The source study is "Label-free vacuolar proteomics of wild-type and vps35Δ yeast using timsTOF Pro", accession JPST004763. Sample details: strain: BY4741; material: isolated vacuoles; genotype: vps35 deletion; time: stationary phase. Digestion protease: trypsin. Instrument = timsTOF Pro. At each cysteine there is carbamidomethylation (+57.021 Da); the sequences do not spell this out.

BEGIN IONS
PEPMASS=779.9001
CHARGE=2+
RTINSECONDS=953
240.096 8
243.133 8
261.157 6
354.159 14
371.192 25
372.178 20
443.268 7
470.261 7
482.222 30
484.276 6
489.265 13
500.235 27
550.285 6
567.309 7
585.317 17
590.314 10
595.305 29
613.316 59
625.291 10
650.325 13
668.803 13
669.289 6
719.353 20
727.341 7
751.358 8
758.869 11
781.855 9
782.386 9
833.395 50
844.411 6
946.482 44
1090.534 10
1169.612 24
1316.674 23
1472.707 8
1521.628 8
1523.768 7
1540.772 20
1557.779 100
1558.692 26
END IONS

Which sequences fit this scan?
ELEQIINETEVNK - confident

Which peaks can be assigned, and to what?
b2 (243.133); y2 (261.157); b3-H2O (354.159); int(LEQ) (371.192); b3 (372.178); int(IINE) (470.261); b4-H2O (482.222); int(LEQI) (484.276); y4 (489.265); b4 (500.235); y10-H2O 2+ (585.317); y5 (590.314); b5-H2O (595.305); b5 (613.316); y11-NH3 2+ (650.325); y6 (719.353); y7 (833.395); y8 (946.482); y10-H2O (1169.612); y11 (1316.674)